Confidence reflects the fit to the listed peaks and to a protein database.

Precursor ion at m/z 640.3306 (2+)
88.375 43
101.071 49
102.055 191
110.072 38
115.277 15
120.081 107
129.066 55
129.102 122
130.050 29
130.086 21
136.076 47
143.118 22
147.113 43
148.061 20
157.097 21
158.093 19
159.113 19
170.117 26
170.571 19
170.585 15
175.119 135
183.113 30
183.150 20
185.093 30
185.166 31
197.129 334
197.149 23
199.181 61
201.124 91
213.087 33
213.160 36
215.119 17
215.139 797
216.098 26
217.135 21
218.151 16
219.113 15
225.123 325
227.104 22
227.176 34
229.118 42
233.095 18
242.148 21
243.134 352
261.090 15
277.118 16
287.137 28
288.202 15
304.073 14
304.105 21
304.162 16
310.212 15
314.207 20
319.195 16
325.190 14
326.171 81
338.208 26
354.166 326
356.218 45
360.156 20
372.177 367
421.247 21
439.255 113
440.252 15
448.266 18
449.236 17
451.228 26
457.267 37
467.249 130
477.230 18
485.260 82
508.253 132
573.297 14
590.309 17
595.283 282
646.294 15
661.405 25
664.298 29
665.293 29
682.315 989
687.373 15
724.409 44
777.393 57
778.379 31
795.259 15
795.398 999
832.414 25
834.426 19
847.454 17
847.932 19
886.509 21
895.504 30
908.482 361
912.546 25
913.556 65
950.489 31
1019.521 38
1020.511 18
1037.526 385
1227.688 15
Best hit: EIEILSSGFER
Probability: 0.99
Modified residues: none
Elemental formula: C56H90N14O20
Precursor error: +0.8 ppm
Share of listed intensity explained: 75%
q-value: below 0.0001
Peaks accounted for:
a1 102.055
F immonium 120.081
y1-17 158.093
y1 175.119
int. LS-18 183.113
int. IL-28 199.181
int. LS 201.124
a2 215.139
b2-18 225.123
int. IL 227.176
b2 243.134
int. FE 277.118
y2-17 287.137
y2 304.162
int. ILS 314.207
int. IEI-18 338.208
b3-18 354.166
int. IEI 356.218
b3 372.177
y3 451.228
a4 457.267
b4-18 467.249
b4 485.260
y4 508.253
y5 595.283
y6-17 665.293
y6 682.315
y7-18 777.393
y7-17 778.379
y7 795.398
y8 908.482
y9-18 1019.521
y9 1037.526

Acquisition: Species of origin: Maribacter sp. MAR_2009_72. Sample conditions: strain: MAR_2009_72 (DSM 29384); material: cells; medium: HaHa_100V with 0.3 g/L casamino acids; treatment: galactose; dose: 2 g/L; time: harvest at OD600 0.25. Digest: trypsin. The peptide ions were fragmented by HCD; the mass spectrometer was Q Exactive HF.